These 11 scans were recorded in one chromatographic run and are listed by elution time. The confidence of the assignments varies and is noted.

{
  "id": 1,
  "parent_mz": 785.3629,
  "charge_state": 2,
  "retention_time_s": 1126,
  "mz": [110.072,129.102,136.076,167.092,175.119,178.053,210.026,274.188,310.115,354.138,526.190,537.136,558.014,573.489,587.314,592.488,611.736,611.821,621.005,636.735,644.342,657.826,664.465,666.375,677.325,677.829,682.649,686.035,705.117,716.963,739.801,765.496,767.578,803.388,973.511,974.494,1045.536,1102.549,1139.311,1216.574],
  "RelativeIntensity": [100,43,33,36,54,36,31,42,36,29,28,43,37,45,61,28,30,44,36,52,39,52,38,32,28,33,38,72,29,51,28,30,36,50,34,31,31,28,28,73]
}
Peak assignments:
m/z 110.072: immonium H
m/z 175.119: y1
m/z 274.188: y2
m/z 354.138: b3
m/z 526.190: b4
m/z 587.314: y5
m/z 677.325: y11++
m/z 677.829: y11++ 13C
m/z 803.388: y7
m/z 1216.574: y10
ID: DTHD[+57.0215]QLSEPSEVR, 75%
Observed mass: 1568.711 Da

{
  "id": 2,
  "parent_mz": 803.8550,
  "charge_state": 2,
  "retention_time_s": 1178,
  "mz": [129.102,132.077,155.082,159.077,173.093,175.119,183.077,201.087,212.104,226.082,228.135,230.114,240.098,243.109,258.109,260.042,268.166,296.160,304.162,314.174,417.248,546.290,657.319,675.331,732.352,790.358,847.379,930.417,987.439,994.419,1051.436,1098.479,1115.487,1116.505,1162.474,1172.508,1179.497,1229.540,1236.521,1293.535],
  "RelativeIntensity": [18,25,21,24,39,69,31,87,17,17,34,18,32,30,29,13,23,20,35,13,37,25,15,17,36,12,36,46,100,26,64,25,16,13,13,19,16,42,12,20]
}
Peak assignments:
m/z 173.093: a2
m/z 175.119: y1
m/z 183.077: b2-H2O
m/z 201.087: b2
m/z 228.135: IN internal
m/z 243.109: NQ internal
m/z 296.160: b3-H2O
m/z 304.162: y2
m/z 314.174: b3
m/z 417.248: y3
m/z 546.290: y4
m/z 657.319: y5-H2O
m/z 675.331: y5
m/z 847.379: y6
m/z 930.417: y7-CH4SO
m/z 987.439: y8-CH4SO
m/z 994.419: y7
m/z 1051.436: y8
m/z 1162.474: y9-NH3
m/z 1179.497: y9
m/z 1229.540: y10-CH4SO
m/z 1293.535: y10
ID: EAINQGM[+15.9949]D[+57.0215]EELER, 50%; or EAINQGM[+15.9949]DE[+57.0215]ELER, 20%
Observed mass: 1605.695 Da

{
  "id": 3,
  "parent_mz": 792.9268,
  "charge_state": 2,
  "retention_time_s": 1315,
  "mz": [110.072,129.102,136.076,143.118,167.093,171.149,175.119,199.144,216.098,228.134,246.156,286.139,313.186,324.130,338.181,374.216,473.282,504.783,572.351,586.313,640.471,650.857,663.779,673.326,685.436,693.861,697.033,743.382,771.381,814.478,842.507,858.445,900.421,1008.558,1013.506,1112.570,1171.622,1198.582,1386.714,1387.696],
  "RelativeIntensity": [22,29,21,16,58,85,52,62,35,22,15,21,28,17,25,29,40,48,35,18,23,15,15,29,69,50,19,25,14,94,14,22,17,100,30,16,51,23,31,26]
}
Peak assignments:
m/z 110.072: immonium H
m/z 136.076: immonium Y
m/z 171.149: a2
m/z 175.119: y1
m/z 199.144: b2
m/z 216.098: SQ internal
m/z 228.134: VQ internal
m/z 246.156: y2
m/z 324.130: H[+57.0215]E internal
m/z 374.216: y3
m/z 473.282: y4
m/z 504.783: y8++
m/z 572.351: y5
m/z 586.313: y9++
m/z 685.436: y6
m/z 693.861: y11++
m/z 743.382: a6
m/z 771.381: b6
m/z 814.478: y7
m/z 900.421: b7
m/z 1008.558: y8
m/z 1013.506: b8
m/z 1112.570: b9
m/z 1171.622: y9
m/z 1386.714: y11
ID: VVSQYH[+57.0215]ELVVQAR, 75%
Observed mass: 1583.839 Da

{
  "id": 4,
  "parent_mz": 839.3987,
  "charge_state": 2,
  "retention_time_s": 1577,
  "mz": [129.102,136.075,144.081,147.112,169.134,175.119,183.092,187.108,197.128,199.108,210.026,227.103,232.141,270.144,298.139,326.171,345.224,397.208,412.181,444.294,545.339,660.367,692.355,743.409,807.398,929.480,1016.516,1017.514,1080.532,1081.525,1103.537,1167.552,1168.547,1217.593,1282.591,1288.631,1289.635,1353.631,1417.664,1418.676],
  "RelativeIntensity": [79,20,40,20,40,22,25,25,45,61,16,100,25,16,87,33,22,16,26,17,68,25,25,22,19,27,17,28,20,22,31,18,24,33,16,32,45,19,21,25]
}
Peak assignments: nothing assigned
ID: unidentified
Observed mass: 1676.783 Da

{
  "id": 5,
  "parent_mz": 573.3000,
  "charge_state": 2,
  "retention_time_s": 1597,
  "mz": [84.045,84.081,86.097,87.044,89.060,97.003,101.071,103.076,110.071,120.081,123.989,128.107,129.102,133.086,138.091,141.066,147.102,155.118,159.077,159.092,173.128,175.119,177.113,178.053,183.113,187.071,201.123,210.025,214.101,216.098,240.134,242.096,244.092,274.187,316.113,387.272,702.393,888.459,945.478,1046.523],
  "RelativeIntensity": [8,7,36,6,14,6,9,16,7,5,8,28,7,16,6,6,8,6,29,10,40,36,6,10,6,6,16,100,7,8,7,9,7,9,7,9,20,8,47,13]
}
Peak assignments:
m/z 84.045: immonium E-H2O
m/z 86.097: immonium L/I
m/z 141.066: TG-H2O internal
m/z 159.077: TG internal
m/z 159.092: immonium W
m/z 173.128: a2
m/z 175.119: y1
m/z 183.113: b2-H2O
m/z 201.123: b2
m/z 216.098: GE[+57.0215]-CO internal
m/z 240.134: b3-H2O
m/z 244.092: GE[+57.0215] internal
m/z 274.187: y2
m/z 316.113: E[+57.0215]E internal
m/z 387.272: y3
m/z 702.393: y5
m/z 888.459: y6
m/z 945.478: y7
m/z 1046.523: y8
ID: VTGE[+57.0215]EWLVR, 75%
Observed mass: 1144.585 Da

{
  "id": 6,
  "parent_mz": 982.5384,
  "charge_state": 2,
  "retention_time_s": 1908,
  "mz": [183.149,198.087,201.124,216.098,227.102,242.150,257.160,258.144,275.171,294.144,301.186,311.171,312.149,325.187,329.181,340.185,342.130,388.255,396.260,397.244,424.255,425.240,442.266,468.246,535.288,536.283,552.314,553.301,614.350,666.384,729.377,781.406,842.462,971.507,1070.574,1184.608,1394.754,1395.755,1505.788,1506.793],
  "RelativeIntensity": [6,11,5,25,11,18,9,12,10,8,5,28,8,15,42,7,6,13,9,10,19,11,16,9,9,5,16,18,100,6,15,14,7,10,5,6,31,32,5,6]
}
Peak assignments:
m/z 201.124: b2
m/z 424.255: b4-H2O
m/z 425.240: b4-NH3
m/z 442.266: b4
m/z 552.314: b5-H2O
m/z 553.301: b5-NH3
m/z 1394.754: y14
m/z 1395.755: y14 13C
m/z 1505.788: b15
m/z 1506.793: b15 13C
ID: VTIQQPGPSSTSPQPPK[+8.0142]AK[+8.0142], 55%; or VTQIQPGPSSTSPQPPK[+8.0142]AK[+8.0142], 5%
Observed mass: 1963.062 Da

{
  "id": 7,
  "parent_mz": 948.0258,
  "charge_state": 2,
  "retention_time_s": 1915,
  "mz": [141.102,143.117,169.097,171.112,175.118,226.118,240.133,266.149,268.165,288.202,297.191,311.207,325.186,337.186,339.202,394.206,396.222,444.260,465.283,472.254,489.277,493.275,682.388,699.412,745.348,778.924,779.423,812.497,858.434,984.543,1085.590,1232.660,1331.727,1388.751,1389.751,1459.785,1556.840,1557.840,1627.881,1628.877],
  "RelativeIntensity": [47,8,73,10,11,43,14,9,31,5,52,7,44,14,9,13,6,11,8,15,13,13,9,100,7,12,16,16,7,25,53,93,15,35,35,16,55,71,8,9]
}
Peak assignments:
m/z 141.102: AP-CO internal
m/z 143.117: a2
m/z 169.097: AP internal
m/z 171.112: b2
m/z 175.118: y1
m/z 226.118: PAG internal
m/z 240.133: APA internal
m/z 266.149: PAP internal
m/z 268.165: b3
m/z 288.202: y2
m/z 311.207: a4
m/z 325.186: PAGV internal
m/z 337.186: APAP internal
m/z 339.202: b4
m/z 394.206: PAPAG internal
m/z 472.254: y4-NH3
m/z 489.277: y4
m/z 493.275: PAPAGV internal
m/z 682.388: y6-NH3
m/z 699.412: y6
m/z 778.924: y14++
m/z 779.423: y14++ 13C
m/z 812.497: y7
m/z 984.543: y8
m/z 1085.590: y9
m/z 1232.660: y10
m/z 1331.727: y11
m/z 1388.751: y12
m/z 1389.751: y12 13C
m/z 1459.785: y13
m/z 1556.840: y14
m/z 1557.840: y14 13C
m/z 1627.881: y15
m/z 1628.877: y15 13C
ID: VAPAPAGVFTD[+57.0215]IPISNIR, 90%
Modified residues: carbamidomethylation on D11
Chemical formula: C86H139N23O25
Error: +3.1 ppm
Observed mass: 1894.037 Da

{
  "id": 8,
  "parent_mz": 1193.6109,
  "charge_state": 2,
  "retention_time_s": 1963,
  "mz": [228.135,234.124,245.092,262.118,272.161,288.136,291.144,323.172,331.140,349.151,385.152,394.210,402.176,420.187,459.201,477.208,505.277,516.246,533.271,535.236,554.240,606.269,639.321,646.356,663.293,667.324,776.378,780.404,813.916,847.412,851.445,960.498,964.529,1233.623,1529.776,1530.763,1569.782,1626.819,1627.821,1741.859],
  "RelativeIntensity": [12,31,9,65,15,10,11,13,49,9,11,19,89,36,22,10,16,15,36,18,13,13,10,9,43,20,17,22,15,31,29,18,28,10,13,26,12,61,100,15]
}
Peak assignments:
m/z 228.135: IN internal
m/z 234.124: a2
m/z 245.092: b2-NH3
m/z 262.118: b2
m/z 272.161: SAI internal
m/z 323.172: PPQ internal
m/z 331.140: b3-H2O
m/z 349.151: b3
m/z 394.210: PPQA internal
m/z 402.176: b4-H2O
m/z 420.187: b4
m/z 505.277: a5
m/z 516.246: b5-NH3
m/z 533.271: b5
m/z 535.236: y4
m/z 554.240: PPQAC[+57.0215] internal
m/z 606.269: y5
m/z 646.356: b6
m/z 663.293: y6
m/z 667.324: PPQAC[+57.0215]I internal
m/z 776.378: y7
m/z 813.916: y15++
m/z 847.412: y8
m/z 960.498: y9
m/z 1233.623: y11
m/z 1529.776: y14
m/z 1626.819: y15
m/z 1627.821: y15 13C
ID: NFSAIINPPQAC[+57.0215]ILAIGASED[+57.0215]K, 40%; or NFSAIINPPQAC[+57.0215]ILAIGASE[+57.0215]DK, 35%
Observed mass: 2385.207 Da

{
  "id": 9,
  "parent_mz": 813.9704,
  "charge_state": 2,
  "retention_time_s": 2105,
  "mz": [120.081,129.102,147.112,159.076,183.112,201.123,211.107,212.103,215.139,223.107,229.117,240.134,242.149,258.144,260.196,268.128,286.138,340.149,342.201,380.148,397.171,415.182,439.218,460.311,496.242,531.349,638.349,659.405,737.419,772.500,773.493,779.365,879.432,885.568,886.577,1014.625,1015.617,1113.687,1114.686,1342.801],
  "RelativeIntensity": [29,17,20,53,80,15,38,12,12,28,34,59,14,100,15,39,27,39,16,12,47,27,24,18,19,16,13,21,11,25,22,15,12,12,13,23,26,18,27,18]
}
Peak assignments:
m/z 129.102: y1-H2O
m/z 147.112: y1
m/z 201.123: a2
m/z 211.107: b2-H2O
m/z 229.117: b2
m/z 260.196: y2
m/z 342.201: VEI internal
m/z 397.171: b3-H2O
m/z 415.182: b3
m/z 460.311: y4
m/z 496.242: b4-H2O
m/z 531.349: y5
m/z 659.405: y6
m/z 772.500: y7
m/z 885.568: y8
m/z 886.577: y8 13C
m/z 1014.625: y9
m/z 1113.687: y10
ID: EVE[+57.0215]VVEIIQATVIK, 35%; or E[+57.0215]VEVVEIIQATVIK, 35%
Observed mass: 1625.926 Da

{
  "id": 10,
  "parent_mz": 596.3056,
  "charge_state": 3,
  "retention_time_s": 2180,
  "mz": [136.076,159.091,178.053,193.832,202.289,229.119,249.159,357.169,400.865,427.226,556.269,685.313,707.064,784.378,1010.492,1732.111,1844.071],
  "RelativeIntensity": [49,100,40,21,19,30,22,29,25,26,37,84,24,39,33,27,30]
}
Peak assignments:
m/z 136.076: immonium Y
m/z 159.091: immonium W
m/z 229.119: DL internal
m/z 249.159: a2
m/z 427.226: y3
m/z 556.269: y4
m/z 685.313: y5
m/z 784.378: y6
ID: YLQDLLAWVEENQR[+10.0083], 90%
Modified residues: a heavy SILAC label on R14
Chemical formula: C74[13C]6H121N17[15N]4O25
Error: +1.4 ppm
Observed mass: 1785.895 Da

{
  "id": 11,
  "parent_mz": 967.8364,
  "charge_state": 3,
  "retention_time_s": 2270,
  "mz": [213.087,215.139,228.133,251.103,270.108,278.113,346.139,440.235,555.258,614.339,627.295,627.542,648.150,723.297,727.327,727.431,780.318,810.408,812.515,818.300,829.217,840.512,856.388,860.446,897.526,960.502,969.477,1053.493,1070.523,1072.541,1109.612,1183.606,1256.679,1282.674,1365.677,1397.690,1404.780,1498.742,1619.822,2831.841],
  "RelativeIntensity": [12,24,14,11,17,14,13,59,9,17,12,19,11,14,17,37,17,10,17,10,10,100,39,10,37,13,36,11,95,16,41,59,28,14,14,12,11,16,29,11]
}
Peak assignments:
m/z 213.087: PD internal
m/z 215.139: IT internal
m/z 270.108: GPD internal
m/z 440.235: y3
m/z 555.258: y4
m/z 614.339: b5
m/z 723.297: PDFFTD internal
m/z 727.431: b6
m/z 810.408: b14++
m/z 812.515: a7
m/z 840.512: b7
m/z 856.388: y7
m/z 897.526: b8
m/z 969.477: y8
m/z 1053.493: y9-NH3
m/z 1070.523: y9
m/z 1109.612: b10
m/z 1183.606: y10
m/z 1256.679: b11
m/z 1282.674: y11
m/z 1397.690: y12
m/z 1498.742: y13
m/z 1619.822: b14
ID: RALC[+57.0215]LLLGPDFFTDVITIETADH[+57.0215]AR, 70%
Observed mass: 2900.487 Da

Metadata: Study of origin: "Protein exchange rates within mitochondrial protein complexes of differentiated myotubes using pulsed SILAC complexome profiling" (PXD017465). The sample is from Mus musculus. Experimental condition: strain: C2C12; material: differentiated myotubes, mitochondrial fraction; treatment: pulsed SILAC heavy arginine and lysine; time: 6 hours labelling. Protease: trypsin. Precursors were fragmented using HCD; instrument: Q Exactive.